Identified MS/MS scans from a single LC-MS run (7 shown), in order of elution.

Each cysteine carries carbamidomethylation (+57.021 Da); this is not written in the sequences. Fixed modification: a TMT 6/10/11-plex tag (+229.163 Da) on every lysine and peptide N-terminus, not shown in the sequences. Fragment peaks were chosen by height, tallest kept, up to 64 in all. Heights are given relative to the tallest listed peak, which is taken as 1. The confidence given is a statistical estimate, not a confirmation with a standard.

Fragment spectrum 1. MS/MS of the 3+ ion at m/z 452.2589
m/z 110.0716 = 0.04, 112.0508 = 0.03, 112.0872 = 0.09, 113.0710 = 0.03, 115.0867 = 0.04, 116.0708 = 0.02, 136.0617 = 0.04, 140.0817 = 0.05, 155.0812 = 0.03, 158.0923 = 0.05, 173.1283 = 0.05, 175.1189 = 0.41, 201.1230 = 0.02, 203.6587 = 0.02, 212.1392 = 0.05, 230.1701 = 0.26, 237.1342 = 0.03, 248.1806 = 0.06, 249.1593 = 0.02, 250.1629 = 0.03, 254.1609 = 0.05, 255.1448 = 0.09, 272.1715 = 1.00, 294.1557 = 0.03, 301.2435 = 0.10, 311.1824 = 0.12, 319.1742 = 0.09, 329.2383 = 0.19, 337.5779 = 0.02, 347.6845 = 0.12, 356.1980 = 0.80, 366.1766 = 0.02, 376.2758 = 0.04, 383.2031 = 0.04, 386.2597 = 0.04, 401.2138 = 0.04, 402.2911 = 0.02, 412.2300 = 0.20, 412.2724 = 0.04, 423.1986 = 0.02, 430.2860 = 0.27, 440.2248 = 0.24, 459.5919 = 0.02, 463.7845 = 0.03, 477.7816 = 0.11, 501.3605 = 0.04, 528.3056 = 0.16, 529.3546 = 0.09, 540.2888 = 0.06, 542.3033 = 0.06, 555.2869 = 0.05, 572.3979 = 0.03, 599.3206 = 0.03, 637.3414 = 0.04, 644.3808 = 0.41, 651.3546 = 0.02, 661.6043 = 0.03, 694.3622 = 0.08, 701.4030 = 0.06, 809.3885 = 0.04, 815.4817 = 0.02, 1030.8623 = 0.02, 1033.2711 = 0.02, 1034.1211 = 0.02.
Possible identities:
* VTVDGPREPR (0.99)
Calculated mass: 1353.7568 Da
Precursor neutral mass: 1353.755 Da
Assigned peaks:
* 112.0872 = imm. R-NH3
* 155.0812 = int GP
* 158.0923 = y1-NH3
* 173.1283 = int TV-CO
* 175.1189 = y1
* 201.1230 = int TV
* 230.1701 = whole tag
* 254.1609 = y2-H2O
* 255.1448 = y2-NH3
* 272.1715 = y2
* 301.2435 = a1
* 311.1824 = int GPR
* 319.1742 = y5-NH3 2+
* 329.2383 = b1
* 347.6845 = y6-NH3 2+
* 356.1980 = y6 2+
* 383.2031 = y3-H2O
* 401.2138 = y3
* 402.2911 = a2
* 412.2724 = b2-H2O
* 430.2860 = b2
* 440.2248 = int GPRE
* 477.7816 = b7 2+
* 501.3605 = a3
* 529.3546 = b3
* 540.2888 = y4-NH3
* 542.3033 = b8 2+
* 637.3414 = y5-NH3
* 644.3808 = b4
* 694.3622 = y6-NH3
* 701.4030 = b5
* 809.3885 = y7-NH3

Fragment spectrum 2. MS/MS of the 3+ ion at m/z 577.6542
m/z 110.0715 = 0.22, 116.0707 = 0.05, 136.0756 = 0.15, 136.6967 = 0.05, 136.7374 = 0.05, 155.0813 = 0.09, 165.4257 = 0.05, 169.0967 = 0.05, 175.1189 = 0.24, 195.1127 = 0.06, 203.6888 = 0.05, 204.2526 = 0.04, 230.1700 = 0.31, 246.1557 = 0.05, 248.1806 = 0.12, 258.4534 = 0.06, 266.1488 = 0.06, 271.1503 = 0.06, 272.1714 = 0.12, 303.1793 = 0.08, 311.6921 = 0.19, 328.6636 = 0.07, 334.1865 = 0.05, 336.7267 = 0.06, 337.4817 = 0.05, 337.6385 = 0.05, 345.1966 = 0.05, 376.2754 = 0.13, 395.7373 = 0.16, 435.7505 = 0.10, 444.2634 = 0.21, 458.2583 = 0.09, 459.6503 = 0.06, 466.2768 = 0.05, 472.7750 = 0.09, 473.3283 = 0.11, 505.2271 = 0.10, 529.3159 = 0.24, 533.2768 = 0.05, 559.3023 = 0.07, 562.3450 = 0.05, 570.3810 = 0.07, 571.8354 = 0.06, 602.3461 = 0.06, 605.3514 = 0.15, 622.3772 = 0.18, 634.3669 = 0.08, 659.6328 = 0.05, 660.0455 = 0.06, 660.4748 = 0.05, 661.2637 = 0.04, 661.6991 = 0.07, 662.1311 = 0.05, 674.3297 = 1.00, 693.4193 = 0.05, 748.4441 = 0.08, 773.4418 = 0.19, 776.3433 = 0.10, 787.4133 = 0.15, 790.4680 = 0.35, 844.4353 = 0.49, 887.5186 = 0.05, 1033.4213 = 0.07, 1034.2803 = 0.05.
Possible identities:
* GGGGTDLGPPAPPRPR (0.99)
Calculated mass: 1729.9427 Da
Precursor neutral mass: 1729.941 Da
Assigned peaks:
* 155.0813 = int GP
* 169.0967 = int PA
* 175.1189 = y1
* 195.1127 = int PP
* 230.1700 = whole tag
* 266.1488 = int PPA
* 272.1714 = y2
* 303.1793 = y5-NH3 2+
* 311.6921 = y5 2+
* 395.7373 = y7 2+
* 435.7505 = y8-NH3 2+
* 444.2634 = y8 2+
* 458.2583 = b4
* 472.7750 = y9 2+
* 529.3159 = y10 2+
* 559.3023 = b5
* 605.3514 = y5-NH3
* 622.3772 = y5
* 674.3297 = b6
* 693.4193 = y6
* 773.4418 = y7-NH3
* 787.4133 = b7
* 790.4680 = y7
* 844.4353 = b8
* 887.5186 = y8

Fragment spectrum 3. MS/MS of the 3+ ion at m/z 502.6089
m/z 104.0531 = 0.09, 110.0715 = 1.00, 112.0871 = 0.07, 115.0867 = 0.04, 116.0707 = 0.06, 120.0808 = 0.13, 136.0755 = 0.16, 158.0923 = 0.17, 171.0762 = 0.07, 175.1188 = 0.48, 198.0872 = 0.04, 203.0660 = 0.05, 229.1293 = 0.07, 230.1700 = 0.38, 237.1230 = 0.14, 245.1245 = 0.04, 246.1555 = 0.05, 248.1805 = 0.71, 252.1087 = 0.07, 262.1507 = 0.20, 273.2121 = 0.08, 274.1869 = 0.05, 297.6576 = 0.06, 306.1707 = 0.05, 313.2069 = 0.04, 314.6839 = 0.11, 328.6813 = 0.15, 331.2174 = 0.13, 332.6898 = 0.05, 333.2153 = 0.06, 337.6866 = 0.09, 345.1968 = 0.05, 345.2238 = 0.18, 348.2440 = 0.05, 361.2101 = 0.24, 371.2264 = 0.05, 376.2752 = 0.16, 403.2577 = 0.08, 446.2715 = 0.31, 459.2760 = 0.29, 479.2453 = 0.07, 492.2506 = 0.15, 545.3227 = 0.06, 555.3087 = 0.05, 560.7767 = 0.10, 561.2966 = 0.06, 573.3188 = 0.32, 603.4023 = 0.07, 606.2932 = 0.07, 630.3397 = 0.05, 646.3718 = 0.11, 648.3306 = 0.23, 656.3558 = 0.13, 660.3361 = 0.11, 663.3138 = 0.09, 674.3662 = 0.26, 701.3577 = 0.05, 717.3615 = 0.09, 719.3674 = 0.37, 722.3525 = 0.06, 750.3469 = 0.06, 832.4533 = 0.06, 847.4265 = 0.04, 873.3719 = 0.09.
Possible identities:
* TQNTLASDSLAR (0.99)
Calculated mass: 1504.8048 Da
Precursor neutral mass: 1504.805 Da
Assigned peaks:
* 112.0871 = imm. R-NH3
* 158.0923 = y1-NH3
* 175.1188 = y1
* 229.1293 = y2-NH3
* 230.1700 = whole tag
* 246.1555 = y2
* 331.2174 = b1
* 446.2715 = y4
* 459.2760 = b2
* 545.3227 = a3
* 555.3087 = b3-H2O
* 561.2966 = y5
* 573.3188 = b3
* 646.3718 = a4
* 648.3306 = y6
* 656.3558 = b4-H2O
* 674.3662 = b4
* 701.3577 = y7-H2O
* 719.3674 = y7
* 832.4533 = y8

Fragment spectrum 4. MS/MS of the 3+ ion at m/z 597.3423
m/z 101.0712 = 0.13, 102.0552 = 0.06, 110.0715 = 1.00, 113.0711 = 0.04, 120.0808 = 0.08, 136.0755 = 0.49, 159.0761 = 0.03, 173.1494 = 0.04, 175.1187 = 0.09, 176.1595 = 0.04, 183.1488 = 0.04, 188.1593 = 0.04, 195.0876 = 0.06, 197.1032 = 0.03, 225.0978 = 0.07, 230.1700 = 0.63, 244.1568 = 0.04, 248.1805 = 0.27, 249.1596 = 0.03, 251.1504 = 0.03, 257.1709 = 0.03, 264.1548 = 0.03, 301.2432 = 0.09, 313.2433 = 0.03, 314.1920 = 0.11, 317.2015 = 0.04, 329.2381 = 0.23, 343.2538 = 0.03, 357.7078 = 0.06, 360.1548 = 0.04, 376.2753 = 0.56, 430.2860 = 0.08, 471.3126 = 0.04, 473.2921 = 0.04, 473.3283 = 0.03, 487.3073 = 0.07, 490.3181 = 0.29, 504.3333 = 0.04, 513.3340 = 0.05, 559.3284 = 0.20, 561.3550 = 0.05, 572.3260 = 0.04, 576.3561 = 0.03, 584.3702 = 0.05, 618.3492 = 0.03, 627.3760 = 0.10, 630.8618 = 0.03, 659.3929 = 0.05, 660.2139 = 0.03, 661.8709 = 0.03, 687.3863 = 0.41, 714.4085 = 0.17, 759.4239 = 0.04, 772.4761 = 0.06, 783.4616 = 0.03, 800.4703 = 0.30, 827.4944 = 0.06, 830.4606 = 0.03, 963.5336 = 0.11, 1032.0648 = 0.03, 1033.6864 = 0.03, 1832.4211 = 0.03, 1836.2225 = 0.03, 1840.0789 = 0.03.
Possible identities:
* SLEQLYLSHNK (0.99)
Calculated mass: 1789.0140 Da
Precursor neutral mass: 1789.005 Da
Assigned peaks:
* 101.0712 = imm. Q
* 102.0552 = imm. E
* 110.0715 = imm. H
* 136.0755 = imm. Y
* 197.1032 = int SH-CO
* 225.0978 = int SH
* 230.1700 = whole tag
* 314.1920 = y3 2+
* 317.2015 = b1
* 357.7078 = y4 2+
* 376.2753 = y1
* 430.2860 = b2
* 473.2921 = y2-NH3
* 490.3181 = y2
* 559.3284 = b3
* 627.3760 = y3
* 659.3929 = a4
* 687.3863 = b4
* 714.4085 = y4
* 772.4761 = a5
* 800.4703 = b5
* 827.4944 = y5
* 963.5336 = b6

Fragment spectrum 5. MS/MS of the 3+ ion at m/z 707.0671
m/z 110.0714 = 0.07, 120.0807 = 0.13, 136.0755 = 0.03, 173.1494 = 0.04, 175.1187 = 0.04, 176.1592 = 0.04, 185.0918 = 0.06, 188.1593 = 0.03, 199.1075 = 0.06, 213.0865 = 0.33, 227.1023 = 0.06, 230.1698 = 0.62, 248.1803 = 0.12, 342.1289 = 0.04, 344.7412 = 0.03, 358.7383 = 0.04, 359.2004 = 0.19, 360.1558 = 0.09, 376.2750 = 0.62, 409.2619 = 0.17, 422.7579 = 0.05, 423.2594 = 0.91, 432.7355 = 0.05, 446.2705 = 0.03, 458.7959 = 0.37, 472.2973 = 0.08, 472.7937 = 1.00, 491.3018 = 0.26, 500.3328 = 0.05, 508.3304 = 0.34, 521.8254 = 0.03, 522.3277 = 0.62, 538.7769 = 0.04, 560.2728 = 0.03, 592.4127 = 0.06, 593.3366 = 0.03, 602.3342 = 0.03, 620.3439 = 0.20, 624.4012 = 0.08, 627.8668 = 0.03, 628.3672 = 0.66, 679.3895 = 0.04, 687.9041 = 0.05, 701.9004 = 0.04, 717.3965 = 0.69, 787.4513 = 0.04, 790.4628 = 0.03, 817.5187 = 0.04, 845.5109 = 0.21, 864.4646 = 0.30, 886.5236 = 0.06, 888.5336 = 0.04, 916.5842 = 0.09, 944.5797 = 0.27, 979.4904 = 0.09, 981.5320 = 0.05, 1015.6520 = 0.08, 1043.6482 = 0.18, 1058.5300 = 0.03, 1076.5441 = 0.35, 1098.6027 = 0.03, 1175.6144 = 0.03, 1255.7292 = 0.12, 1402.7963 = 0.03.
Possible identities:
* EKEVVPDFPEDK (0.99)
Calculated mass: 2118.1817 Da
Precursor neutral mass: 2118.179 Da
Assigned peaks:
* 120.0807 = imm. F
* 185.0918 = int PD-CO
* 199.1075 = int PE-CO
* 213.0865 = int PD
* 227.1023 = int PE
* 230.1698 = whole tag
* 342.1289 = int PED
* 358.7383 = b2 2+
* 359.2004 = y4 2+
* 360.1558 = int PDF
* 376.2750 = y1
* 423.2594 = b3 2+
* 432.7355 = y5 2+
* 472.7937 = b4 2+
* 491.3018 = y2
* 522.3277 = b5 2+
* 538.7769 = y7 2+
* 602.3342 = y3-H2O
* 620.3439 = y3
* 628.3672 = b7 2+
* 701.9004 = b8 2+
* 717.3965 = y4
* 817.5187 = a3
* 845.5109 = b3
* 864.4646 = y5
* 916.5842 = a4
* 944.5797 = b4
* 979.4904 = y6
* 1015.6520 = a5
* 1043.6482 = b5
* 1058.5300 = y7-H2O
* 1076.5441 = y7
* 1175.6144 = y8
* 1255.7292 = b7
* 1402.7963 = b8

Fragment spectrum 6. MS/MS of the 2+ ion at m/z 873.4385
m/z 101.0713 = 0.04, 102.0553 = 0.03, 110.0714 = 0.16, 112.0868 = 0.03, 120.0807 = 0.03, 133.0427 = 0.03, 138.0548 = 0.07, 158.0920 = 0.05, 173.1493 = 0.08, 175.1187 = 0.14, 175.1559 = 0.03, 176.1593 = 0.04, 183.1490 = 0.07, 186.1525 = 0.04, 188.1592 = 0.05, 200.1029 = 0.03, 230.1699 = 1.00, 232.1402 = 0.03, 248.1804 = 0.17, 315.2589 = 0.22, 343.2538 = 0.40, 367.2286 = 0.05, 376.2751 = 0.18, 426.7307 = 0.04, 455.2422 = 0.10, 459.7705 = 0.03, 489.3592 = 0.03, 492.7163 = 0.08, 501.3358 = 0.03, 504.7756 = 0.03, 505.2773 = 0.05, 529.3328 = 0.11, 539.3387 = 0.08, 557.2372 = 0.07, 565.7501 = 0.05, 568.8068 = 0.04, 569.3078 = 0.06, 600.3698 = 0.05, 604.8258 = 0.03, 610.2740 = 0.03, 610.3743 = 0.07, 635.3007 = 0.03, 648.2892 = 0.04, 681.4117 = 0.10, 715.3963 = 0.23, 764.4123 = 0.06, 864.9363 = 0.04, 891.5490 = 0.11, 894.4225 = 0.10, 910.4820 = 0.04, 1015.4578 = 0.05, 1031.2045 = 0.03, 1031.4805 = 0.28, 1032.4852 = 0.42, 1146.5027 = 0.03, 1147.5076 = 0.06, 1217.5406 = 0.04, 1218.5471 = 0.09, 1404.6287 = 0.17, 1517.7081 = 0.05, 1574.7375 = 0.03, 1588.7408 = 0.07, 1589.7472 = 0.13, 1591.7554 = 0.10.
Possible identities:
* LWADHGVQACFGR (0.99)
Calculated mass: 1744.8670 Da
Precursor neutral mass: 1744.862 Da
Assigned peaks:
* 101.0713 = imm. Q
* 110.0714 = imm. H
* 112.0868 = imm. R-NH3
* 120.0807 = imm. F
* 133.0427 = imm. C(cam)
* 158.0920 = y1-NH3
* 175.1187 = y1
* 230.1699 = whole tag
* 232.1402 = y2
* 315.2589 = a1
* 343.2538 = b1
* 455.2422 = b6 2+
* 501.3358 = a2
* 504.7756 = b7 2+
* 529.3328 = b2
* 568.8068 = b8 2+
* 600.3698 = b3
* 610.2740 = y5
* 715.3963 = b4
* 894.4225 = y8
* 1031.4805 = y9
* 1146.5027 = y10
* 1217.5406 = y11

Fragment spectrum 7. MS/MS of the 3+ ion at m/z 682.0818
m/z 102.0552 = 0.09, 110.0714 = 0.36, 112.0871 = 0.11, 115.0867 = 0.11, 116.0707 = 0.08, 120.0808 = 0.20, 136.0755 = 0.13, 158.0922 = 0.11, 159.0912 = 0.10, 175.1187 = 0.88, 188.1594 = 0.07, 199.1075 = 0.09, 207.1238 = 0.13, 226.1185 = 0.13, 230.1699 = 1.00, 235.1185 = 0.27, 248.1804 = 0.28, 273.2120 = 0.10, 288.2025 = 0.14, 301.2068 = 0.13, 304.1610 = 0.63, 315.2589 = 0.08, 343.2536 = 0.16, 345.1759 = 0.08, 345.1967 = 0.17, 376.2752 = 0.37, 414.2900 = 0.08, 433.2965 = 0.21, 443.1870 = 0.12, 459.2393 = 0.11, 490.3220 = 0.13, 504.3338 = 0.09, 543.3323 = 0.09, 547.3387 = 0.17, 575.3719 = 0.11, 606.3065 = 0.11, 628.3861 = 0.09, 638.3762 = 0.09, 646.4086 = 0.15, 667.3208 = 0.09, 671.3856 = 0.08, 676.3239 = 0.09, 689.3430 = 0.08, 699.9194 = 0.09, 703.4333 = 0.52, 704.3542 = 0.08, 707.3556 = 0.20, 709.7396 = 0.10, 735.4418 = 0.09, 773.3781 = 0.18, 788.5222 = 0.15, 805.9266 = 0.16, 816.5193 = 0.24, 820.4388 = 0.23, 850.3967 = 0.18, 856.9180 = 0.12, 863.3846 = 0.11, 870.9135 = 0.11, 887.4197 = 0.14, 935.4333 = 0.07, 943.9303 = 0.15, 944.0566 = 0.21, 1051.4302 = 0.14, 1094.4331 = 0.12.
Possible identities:
* AIEQLKEQAAAGK (0.90)
Calculated mass: 2043.2297 Da
Precursor neutral mass: 2043.224 Da
Assigned peaks:
* 102.0552 = imm. E
* 230.1699 = whole tag
* 273.2120 = a1
* 301.2068 = b1
* 376.2752 = y1
* 414.2900 = b2
* 433.2965 = y2
* 504.3338 = y3
* 543.3323 = b3
* 575.3719 = y4
* 646.4086 = y5
* 671.3856 = b4
* 699.9194 = b8 2+
* 735.4418 = b9 2+

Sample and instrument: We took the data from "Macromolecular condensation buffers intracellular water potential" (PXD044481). organism=Mus musculus. Sample conditions: material: primary lung fibroblasts; tmt channels: control, hypoosmotic, hyperosmotic, low temperature, high temperature (duplicates) mixed in one run. Enzymatic digestion was performed using trypsin. Spectra from Q Exactive, fragmentation method HCD.